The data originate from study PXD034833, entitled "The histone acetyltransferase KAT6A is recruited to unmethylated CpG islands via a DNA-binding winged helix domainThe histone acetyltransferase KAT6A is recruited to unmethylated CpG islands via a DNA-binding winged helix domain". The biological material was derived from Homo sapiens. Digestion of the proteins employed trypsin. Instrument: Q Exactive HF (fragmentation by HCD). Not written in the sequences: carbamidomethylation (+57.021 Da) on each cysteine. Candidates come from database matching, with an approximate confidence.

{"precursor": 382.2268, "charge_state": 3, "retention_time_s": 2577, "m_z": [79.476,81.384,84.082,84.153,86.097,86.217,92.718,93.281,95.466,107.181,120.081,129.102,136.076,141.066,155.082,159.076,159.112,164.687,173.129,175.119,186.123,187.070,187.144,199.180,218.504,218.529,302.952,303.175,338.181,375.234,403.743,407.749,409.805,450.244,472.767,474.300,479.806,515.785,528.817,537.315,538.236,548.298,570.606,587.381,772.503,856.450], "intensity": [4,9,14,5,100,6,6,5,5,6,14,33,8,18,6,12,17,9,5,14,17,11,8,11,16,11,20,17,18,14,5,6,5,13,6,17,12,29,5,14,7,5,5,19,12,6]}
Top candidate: ADSVGKLVTVR (very high)
Chemical formula: C49H89N15O16 | Bonds covered: 7 of 10 | Protein match: DNA replication licensing factor MCM7 (MCM7, P33993) | Location: 154-164 | Protein's organism: Homo sapiens | Measured neutral mass: 1143.659 Da
Explained peaks: 84.082: imm K-NH3; 86.097: imm L/I; 159.076: a2; 175.119: y1; 187.070: b2; 375.234: y3; 474.300: y4; 479.806: y9^2; 537.315: y10^2; 587.381: y5; 772.503: y7